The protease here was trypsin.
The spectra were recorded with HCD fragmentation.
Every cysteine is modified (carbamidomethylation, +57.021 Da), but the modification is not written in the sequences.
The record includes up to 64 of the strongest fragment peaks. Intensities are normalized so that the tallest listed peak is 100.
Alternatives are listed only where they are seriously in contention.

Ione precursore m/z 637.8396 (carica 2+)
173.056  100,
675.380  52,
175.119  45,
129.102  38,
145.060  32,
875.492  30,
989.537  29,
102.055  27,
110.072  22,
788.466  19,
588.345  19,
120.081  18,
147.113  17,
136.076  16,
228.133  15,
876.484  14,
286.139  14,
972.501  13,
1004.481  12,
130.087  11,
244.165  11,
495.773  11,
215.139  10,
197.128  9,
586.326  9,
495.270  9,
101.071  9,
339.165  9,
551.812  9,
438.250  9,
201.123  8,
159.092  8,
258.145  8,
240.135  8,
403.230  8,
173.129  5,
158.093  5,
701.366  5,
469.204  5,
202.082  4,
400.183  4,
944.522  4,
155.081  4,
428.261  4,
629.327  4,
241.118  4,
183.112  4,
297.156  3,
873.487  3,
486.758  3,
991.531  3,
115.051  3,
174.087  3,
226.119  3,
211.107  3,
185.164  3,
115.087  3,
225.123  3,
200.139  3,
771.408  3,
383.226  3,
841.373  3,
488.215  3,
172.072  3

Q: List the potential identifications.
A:
#1 (+43.01)-EINSLSGKLDR [confident]

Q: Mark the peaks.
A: 102.055 imm(E); 145.060 a(1); 158.093 y(1)-NH3; 173.056 b(1); 173.129 internal-SL-CO; 174.087 internal-NS-CO; 175.119 y(1); 183.112 internal-SL-H2O; 200.139 internal-IN-CO; 201.123 internal-SL; 202.082 internal-NS; 228.133 internal-IN; 258.145 a(2); 286.139 b(2); 400.183 b(3); 403.230 y(3); 438.250 y(8)^2; 469.204 b(4)-H2O; 486.758 y(9)-NH3^2; 495.270 y(9)^2; 495.773 y(9)^2 isotope; 551.812 y(10)^2; 588.345 y(5); 629.327 prec-NH3^2; 675.380 y(6); 788.466 y(7); 875.492 y(8); 972.501 y(9)-NH3; 989.537 y(9)

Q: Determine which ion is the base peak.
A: Peak at m/z 173.056, assigned b(1): the first residue (E), charge 1+.

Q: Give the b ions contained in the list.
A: b1, b2 and b3.

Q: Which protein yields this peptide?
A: Coiled-coil domain-containing protein 22 (CCDC22, O60826), residues 524 to 534.

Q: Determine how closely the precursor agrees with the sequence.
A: The calculated m/z is 637.8386, so the error is +1.6 ppm.